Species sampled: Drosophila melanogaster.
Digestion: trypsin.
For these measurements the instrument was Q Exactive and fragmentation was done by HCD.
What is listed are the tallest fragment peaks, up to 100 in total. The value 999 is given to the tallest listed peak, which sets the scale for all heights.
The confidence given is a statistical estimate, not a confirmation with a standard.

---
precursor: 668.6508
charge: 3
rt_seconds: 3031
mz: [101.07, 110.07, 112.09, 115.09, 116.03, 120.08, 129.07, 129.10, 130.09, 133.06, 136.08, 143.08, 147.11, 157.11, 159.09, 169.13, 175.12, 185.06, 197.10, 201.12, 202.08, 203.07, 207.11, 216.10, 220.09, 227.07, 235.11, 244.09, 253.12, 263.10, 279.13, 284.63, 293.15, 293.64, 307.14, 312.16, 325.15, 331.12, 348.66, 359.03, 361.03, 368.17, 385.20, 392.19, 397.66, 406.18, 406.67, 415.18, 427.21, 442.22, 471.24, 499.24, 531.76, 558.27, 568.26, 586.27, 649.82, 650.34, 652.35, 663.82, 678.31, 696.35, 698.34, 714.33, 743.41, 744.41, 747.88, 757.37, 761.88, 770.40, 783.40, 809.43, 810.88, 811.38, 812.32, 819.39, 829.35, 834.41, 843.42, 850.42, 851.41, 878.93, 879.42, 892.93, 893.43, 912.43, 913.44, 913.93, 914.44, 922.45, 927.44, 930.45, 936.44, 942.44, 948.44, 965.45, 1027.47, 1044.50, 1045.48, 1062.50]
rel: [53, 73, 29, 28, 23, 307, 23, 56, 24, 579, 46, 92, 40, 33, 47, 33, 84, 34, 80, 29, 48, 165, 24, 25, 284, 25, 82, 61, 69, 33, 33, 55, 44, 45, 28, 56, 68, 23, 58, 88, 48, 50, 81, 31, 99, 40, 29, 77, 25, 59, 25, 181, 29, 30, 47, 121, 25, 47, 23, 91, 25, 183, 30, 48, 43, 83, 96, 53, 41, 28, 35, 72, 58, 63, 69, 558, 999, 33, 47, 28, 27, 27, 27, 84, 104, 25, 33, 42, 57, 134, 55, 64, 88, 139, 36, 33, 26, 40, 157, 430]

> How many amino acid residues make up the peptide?
20 residues in total.

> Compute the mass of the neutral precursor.
Mass (neutral) 2002.931 Da, computed as (m/z − 1.00728) × 3.

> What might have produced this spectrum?
RGGGGGGSQDLPMRPVDFSN
How sure: confident, 99%

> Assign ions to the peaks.
101.07 = Q immonium, 112.09 = R-NH3 immonium, 116.03 = y1-NH3, 120.08 = F immonium, 133.06 = y1, 197.10 = b2-NH3, 202.08 = y2-H2O, 203.07 = y2-NH3, 207.11 = internal FS-CO, 216.10 = internal SQ, 220.09 = y2, 235.11 = internal FS, 244.09 = internal QD, 263.10 = internal DF, 284.63 = b8-H2O²⁺, 293.64 = b8²⁺, 312.16 = internal PVD, 331.12 = internal SQD, 348.66 = b9-H2O²⁺, 385.20 = internal PMR, 406.18 = b10-H2O²⁺, 406.67 = b10-NH3²⁺, 415.18 = b10²⁺, 442.22 = b6, 471.24 = a7, 499.24 = b7, 531.76 = y9²⁺, 558.27 = a8, 568.26 = b8-H2O, 586.27 = b8, 663.82 = b14²⁺, 678.31 = y6, 696.35 = internal PMRPVD, 714.33 = b9, 761.88 = b16²⁺, 810.88 = b17-NH3²⁺, 812.32 = b10-NH3, 819.39 = b17²⁺, 829.35 = b10, 834.41 = y7, 892.93 = b18²⁺, 893.43 = b18²⁺ 13C, 914.44 = a11, 927.44 = b19-H2O²⁺, 936.44 = b19²⁺, 942.44 = b11, 965.45 = y8, 1044.50 = y9-H2O, 1045.48 = y9-NH3, 1062.50 = y9

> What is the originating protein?
ATP-dependent RNA helicase p62 (Rm62, P19109), residues 219 to 238.